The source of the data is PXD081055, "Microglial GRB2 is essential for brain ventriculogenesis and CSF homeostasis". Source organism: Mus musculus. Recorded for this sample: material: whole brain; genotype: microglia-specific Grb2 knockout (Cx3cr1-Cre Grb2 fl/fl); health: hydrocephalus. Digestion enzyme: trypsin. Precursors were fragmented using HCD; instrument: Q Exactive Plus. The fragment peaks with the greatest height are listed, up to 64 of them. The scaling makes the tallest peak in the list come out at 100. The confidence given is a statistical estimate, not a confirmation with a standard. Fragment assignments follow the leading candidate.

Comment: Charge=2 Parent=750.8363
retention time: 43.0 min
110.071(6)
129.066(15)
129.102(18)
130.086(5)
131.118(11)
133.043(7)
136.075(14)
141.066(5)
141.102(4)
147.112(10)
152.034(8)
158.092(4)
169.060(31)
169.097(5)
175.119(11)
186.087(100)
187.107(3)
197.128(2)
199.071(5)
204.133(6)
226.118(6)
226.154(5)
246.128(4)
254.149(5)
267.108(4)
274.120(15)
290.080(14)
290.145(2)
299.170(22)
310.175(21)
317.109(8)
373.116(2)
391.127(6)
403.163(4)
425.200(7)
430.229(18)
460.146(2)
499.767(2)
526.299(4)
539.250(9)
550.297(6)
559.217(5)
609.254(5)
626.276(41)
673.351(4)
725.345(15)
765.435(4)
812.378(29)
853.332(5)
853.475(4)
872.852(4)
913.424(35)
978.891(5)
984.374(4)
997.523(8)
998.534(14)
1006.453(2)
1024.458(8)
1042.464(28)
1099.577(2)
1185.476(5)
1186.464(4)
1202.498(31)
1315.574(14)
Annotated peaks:
129.102: y1-H2O
130.086: y1-NH3
133.043: imm. C(cam)
136.075: imm. Y
147.112: y1
158.092: a2
169.060: b2-NH3
169.097: int(SV-H2O)
186.087: b2
187.107: int(SV)
246.128: int(LC(+57.02)-CO)
274.120: int(LC(+57.02))
290.080: int(C(+57.02)E)
299.170: b3
310.175: y2
317.109: int(SND)
373.116: int(C(+57.02)ET-H2O)
391.127: int(C(+57.02)ET)
403.163: int(LC(+57.02)E)
425.200: y3
539.250: y4
609.254: y5-NH3
626.276: y5
725.345: y6
812.378: y7
913.424: y8
1024.458: y9-H2O
1042.464: y9
1185.476: y10-NH3
1202.498: y10
1315.574: y11
Potential peptides: {"GQLC(+57.02)ETSVSNDYK": 0.99}
PTMs: carbamidomethylation on C4; Calculated mass: 1499.6562 Da; Matched intensity: 73%; Cleavages seen: 11 of 12; Protein: Protein arginine N-methyltransferase 8 (Prmt8, Q6PAK3); Residues: 380-392; Organism: Mus musculus; Precursor neutral mass: 1499.658 Da; Residues the ladder does not order: G1-Q2